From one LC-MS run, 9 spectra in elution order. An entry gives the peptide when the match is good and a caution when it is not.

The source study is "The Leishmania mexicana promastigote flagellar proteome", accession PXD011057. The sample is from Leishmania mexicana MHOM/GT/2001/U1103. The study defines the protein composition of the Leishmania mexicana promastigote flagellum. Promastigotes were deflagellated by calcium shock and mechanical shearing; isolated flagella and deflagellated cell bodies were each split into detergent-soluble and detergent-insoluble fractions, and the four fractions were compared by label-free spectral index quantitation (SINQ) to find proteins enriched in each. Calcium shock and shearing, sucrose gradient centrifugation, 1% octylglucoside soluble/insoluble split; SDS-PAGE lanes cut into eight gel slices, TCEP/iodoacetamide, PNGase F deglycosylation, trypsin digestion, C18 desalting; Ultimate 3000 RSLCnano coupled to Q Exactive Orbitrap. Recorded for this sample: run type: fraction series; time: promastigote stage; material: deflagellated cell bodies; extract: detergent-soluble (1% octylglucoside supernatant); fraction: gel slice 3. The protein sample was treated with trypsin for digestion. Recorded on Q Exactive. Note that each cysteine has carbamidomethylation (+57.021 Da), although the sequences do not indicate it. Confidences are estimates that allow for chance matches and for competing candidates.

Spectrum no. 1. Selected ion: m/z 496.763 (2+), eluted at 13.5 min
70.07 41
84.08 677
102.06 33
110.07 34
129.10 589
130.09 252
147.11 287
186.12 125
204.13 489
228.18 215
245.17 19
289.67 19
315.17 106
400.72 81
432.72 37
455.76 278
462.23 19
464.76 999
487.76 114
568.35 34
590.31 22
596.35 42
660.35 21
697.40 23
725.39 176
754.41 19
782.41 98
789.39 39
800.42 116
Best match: RVM[Oxidation]KEEGK
Estimated confidence: 95%
Close rivals: none found
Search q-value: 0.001 | Residues whose order the peaks leave open: R1-M3
Annotation: 84.08 is imm. K-17, 102.06 is imm. E, 129.10 is y(1)-18, 130.09 is y(1)-17, 147.11 is y(1), 186.12 is y(2)-18, 204.13 is y(2), 228.18 is a(2), 315.17 is y(3)-18, 462.23 is y(4), 464.76 is p-64^2, 487.76 is p-18^2, 590.31 is y(5), 596.35 is b(5)-64, 660.35 is b(5), 725.39 is b(6)-64, 782.41 is b(7)-64, 789.39 is b(6)

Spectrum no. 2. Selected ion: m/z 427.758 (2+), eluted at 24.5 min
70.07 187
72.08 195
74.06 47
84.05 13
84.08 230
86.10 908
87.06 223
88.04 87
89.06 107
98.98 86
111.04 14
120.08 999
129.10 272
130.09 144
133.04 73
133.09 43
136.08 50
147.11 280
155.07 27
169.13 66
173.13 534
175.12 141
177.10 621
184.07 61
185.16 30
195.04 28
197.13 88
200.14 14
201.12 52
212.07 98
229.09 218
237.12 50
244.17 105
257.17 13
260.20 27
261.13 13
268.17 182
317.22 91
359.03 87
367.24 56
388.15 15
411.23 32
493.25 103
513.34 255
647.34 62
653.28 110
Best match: NNIPVAVK
Estimated confidence: 35%
Close rivals: none of these, probability 65%
Annotation: 70.07 is imm. P, 72.08 is imm. V, 84.08 is imm. K-17, 86.10 is imm. L/I, 87.06 is a(1), 129.10 is y(1)-18, 130.09 is y(1)-17, 147.11 is y(1), 212.07 is b(2)-17, 229.09 is b(2), 257.17 is y(5)^2, 268.17 is int(PVA), 317.22 is y(3), 367.24 is int(PVAV), 513.34 is y(5)

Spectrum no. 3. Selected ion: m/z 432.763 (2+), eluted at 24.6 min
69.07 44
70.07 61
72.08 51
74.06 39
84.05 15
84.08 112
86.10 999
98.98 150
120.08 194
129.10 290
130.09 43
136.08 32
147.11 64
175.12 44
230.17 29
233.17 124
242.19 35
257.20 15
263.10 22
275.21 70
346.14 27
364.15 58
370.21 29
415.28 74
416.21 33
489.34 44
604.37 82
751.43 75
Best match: IFDTLKK
Estimated confidence: 95%
Close rivals: none found
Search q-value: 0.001 | Residues whose order the peaks leave open: T4-L5
Annotation: 74.06 is imm. T, 84.08 is imm. K-17, 86.10 is imm. L/I, 120.08 is imm. F, 129.10 is y(1)-18, 130.09 is y(1)-17, 147.11 is y(1), 233.17 is a(2), 242.19 is int(LK), 257.20 is y(2)-18, 263.10 is int(FD), 275.21 is y(2), 346.14 is int(FDT-18), 364.15 is int(FDT), 489.34 is y(4), 604.37 is y(5), 751.43 is y(6)

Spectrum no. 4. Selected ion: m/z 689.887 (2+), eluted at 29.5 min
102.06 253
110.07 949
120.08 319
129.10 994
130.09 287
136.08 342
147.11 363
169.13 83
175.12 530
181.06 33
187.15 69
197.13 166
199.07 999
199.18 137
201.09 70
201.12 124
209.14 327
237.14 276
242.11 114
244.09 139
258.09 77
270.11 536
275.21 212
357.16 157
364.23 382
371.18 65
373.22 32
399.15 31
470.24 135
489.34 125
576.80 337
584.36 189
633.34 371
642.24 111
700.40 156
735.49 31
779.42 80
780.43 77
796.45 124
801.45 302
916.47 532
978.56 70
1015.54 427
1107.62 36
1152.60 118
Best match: IIHVDTPVISER
Estimated confidence: 95%
Close rivals: none found
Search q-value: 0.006 | Residues whose order the peaks leave open: P7-E11
Annotation: 102.06 is imm. E, 110.07 is imm. H, 175.12 is y(1), 199.18 is a(2), 364.23 is b(3), 576.80 is y(10)^2, 633.34 is y(11)^2, 700.40 is y(6), 801.45 is y(7), 916.47 is y(8), 1015.54 is y(9), 1152.60 is y(10)

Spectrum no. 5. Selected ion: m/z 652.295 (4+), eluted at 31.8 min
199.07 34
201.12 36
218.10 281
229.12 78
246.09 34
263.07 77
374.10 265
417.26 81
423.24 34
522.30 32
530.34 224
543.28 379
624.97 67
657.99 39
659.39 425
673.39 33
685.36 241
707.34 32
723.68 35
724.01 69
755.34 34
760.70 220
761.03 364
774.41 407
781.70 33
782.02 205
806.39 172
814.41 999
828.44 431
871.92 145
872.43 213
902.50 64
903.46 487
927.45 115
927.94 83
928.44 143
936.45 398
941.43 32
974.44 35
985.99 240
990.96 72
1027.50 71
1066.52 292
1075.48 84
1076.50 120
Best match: no reliable match

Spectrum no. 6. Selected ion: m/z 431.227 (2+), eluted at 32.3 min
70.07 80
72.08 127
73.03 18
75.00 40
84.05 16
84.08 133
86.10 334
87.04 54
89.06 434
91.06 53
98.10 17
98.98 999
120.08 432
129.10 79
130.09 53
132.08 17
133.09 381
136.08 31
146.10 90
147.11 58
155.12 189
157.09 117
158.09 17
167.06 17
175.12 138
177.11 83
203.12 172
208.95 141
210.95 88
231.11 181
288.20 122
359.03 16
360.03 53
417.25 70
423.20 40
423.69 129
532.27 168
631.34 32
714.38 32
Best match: MVVEDLR
Estimated confidence: 80%
Close rivals: none of these, probability 20%
Annotation: 72.08 is imm. V, 84.05 is imm. E-18, 86.10 is imm. L/I, 158.09 is y(1)-17, 175.12 is y(1), 288.20 is y(2), 532.27 is y(4), 631.34 is y(5)

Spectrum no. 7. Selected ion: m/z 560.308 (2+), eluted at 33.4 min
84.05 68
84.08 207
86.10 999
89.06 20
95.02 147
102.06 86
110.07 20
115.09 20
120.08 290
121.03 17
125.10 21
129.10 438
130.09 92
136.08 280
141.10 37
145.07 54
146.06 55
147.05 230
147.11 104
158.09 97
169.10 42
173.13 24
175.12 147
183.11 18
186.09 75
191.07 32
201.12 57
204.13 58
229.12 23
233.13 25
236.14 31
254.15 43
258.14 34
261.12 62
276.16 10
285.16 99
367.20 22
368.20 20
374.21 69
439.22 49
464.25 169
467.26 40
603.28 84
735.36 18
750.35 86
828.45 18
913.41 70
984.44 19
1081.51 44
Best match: no peptide assigned

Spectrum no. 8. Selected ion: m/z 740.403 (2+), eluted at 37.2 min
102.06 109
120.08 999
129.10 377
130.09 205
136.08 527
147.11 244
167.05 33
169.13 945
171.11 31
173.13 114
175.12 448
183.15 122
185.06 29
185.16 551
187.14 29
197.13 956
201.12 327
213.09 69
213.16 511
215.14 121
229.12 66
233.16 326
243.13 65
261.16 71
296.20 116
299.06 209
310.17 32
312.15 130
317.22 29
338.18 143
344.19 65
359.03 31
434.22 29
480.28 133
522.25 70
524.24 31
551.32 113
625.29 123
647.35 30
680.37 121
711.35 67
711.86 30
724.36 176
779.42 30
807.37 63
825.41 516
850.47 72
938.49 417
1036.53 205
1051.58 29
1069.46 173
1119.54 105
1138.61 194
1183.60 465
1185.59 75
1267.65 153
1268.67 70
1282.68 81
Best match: VLESLLTVTGEYR
Estimated confidence: 98%
Close rivals: none found
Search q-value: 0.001 | Residues whose order the peaks leave open: V1-L2, G10-E11
Annotation: 102.06 is imm. E, 136.08 is imm. Y, 175.12 is y(1), 185.16 is a(2), 213.16 is b(2), 338.18 is y(2), 524.24 is y(4), 625.29 is y(5), 724.36 is y(6), 825.41 is y(7), 938.49 is y(8), 1051.58 is y(9), 1138.61 is y(10), 1267.65 is y(11)
Likely interfering peptide: VPVFGEAVEAYGLK/2 at m/z 739.90, with 147.11 is y(1), 197.13 is b(2), 296.20 is b(3), 317.22 is y(3), 480.28 is y(4), 850.47 is y(8), 1036.53 is y(10), 1183.60 is y(11)

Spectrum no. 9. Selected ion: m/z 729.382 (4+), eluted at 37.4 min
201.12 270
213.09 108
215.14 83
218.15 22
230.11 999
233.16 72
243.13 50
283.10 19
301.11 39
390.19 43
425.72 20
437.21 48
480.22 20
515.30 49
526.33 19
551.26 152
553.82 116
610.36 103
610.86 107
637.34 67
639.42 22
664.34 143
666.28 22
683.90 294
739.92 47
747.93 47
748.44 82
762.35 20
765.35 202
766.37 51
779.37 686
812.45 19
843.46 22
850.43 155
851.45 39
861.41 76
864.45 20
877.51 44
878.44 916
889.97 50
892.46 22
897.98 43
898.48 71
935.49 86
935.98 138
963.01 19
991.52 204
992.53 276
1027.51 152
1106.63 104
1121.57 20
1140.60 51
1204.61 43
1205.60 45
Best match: no peptide assigned